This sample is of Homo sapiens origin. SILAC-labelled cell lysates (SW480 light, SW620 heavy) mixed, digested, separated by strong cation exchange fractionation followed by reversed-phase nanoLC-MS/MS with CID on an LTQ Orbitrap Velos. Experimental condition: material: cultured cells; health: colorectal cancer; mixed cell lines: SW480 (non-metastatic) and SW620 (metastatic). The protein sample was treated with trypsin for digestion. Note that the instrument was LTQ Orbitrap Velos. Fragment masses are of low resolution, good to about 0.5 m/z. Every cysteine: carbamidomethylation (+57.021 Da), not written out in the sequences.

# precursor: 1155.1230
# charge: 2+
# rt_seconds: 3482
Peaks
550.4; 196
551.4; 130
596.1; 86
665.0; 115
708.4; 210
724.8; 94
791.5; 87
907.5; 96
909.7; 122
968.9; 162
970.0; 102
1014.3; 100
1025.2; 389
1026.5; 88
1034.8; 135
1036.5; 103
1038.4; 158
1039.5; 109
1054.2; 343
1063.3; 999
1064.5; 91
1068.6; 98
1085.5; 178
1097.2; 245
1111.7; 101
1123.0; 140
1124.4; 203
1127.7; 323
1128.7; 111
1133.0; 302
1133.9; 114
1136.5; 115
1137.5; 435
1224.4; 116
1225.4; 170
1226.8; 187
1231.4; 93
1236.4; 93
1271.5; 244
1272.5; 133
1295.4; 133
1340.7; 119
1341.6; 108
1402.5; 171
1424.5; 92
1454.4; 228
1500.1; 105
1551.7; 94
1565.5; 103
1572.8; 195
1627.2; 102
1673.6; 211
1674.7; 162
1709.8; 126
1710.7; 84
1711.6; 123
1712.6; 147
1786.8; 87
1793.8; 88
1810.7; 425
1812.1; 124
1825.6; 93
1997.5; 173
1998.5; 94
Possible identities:
#1 SPKPLLTGLMWAQQGTTPGTPK (very strong)
Mods: none; Monoisotopic mass: 2308.2249 Da; Matched intensity: 41%; Cleavages seen: 12 of 21; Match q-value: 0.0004; Protein match: Mannosyl-oligosaccharide glucosidase (MOGS, Q13724); Precursor neutral mass: 2308.231 Da
Assigned peaks:
1063.3 y(20)²⁺
1810.7 b(17)
1054.2 y(20)-H2O²⁺
1271.5 y(12)
1673.6 y(16)
1572.8 y(15)
1085.5 y(11)
1402.5 y(13)
1674.7 y(16) isotope
1038.4 b(10)
1295.4 b(12)
1272.5 y(12) isotope
1709.8 b(16)
1224.4 b(11)
1039.5 b(10) isotope
1111.7 y(21)²⁺
1014.3 y(10)
907.5 b(9)
1551.7 b(14)
1793.8 b(17)-NH3
1786.8 y(17)
1710.7 b(16) isotope